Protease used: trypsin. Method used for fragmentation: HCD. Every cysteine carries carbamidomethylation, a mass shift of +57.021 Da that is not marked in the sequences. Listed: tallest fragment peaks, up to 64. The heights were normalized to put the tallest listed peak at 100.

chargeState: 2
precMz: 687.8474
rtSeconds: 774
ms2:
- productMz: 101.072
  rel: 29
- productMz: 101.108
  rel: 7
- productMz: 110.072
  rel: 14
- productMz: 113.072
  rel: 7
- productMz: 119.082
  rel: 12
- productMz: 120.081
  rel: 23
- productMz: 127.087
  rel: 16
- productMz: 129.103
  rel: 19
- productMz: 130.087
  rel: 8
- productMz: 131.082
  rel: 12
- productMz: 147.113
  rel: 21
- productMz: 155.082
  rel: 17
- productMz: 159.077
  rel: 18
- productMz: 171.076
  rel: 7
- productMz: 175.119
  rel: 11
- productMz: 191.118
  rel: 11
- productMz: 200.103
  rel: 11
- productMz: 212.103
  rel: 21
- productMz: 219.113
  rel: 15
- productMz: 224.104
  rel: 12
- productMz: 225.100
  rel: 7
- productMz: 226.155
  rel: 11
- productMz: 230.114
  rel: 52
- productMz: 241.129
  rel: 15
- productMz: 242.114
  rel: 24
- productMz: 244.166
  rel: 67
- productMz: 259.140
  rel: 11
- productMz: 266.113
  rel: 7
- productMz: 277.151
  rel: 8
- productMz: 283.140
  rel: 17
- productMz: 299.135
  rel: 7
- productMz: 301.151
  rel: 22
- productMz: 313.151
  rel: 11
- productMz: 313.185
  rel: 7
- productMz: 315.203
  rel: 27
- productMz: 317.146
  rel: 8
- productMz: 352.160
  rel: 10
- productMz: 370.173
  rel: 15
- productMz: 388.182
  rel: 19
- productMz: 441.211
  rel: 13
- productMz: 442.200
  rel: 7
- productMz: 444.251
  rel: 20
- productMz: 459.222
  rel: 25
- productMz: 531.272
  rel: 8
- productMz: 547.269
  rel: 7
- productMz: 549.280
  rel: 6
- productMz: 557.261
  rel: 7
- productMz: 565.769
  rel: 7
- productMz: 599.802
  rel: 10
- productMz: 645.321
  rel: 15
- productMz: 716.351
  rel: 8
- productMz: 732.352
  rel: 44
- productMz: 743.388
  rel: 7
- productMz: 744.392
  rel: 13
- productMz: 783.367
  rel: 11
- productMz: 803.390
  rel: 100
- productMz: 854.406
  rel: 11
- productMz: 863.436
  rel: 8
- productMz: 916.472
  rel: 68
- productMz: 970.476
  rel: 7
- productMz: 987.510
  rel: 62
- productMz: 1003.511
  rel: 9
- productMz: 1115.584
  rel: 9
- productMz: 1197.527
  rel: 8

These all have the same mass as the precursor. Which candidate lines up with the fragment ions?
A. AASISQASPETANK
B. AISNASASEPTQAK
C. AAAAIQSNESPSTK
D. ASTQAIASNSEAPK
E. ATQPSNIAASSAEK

Choose D, ASTQAIASNSEAPK.

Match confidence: almost certain, 99%
Annotated peaks: immonium Q (101.072); immonium K (101.108); y1-H2O (129.103); y1-NH3 (130.087); a2 (131.082); y1 (147.113); b2 (159.077); int QA (200.103); int TQ-H2O (212.103); y2-H2O (226.155); int TQ (230.114); b3-H2O (242.114); y2 (244.166); int TQA-H2O (283.140); int STQ-H2O (299.135); int TQA (301.151); int QAI (313.185); y3 (315.203); int STQ (317.146); b4-H2O (370.173); b4 (388.182); b5-H2O (441.211); y4 (444.251); b5 (459.222); y5 (531.272); y11-H2O^2 (549.280); y12-H2O^2 (599.802); y6 (645.321); y7 (732.352); y8 (803.390); y9 (916.472); y10-NH3 (970.476); y10 (987.510)